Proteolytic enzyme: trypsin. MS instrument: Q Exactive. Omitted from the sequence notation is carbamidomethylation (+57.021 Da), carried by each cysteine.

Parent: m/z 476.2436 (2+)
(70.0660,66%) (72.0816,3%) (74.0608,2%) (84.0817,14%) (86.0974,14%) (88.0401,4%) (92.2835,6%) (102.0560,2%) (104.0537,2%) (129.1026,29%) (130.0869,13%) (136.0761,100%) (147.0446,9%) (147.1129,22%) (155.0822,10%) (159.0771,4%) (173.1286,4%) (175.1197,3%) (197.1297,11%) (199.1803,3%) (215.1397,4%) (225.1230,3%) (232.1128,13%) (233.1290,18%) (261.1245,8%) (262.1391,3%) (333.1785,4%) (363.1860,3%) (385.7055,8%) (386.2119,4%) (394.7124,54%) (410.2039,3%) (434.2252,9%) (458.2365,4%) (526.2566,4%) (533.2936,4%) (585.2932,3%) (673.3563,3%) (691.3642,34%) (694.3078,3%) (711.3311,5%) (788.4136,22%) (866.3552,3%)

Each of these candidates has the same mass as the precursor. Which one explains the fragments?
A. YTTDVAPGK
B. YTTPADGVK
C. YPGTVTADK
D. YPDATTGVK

The answer is C.

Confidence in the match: secure, 99%
Peak labels: [(70.0660, "Imm-P"), (72.0816, "Imm-V"), (74.0608, "Imm-T"), (84.0817, "Imm-K-NH3"), (88.0401, "Imm-D"), (129.1026, "y1-H2O"), (130.0869, "y1-NH3"), (136.0761, "Imm-Y"), (147.1129, "y1"), (155.0822, "int(PG)"), (159.0771, "int(GT)"), (233.1290, "a2"), (261.1245, "b2"), (262.1391, "y2"), (333.1785, "y3"), (385.7055, "y8-H2O++"), (394.7124, "y8++"), (434.2252, "y4"), (533.2936, "y5"), (673.3563, "y7-H2O"), (691.3642, "y7"), (788.4136, "y8")]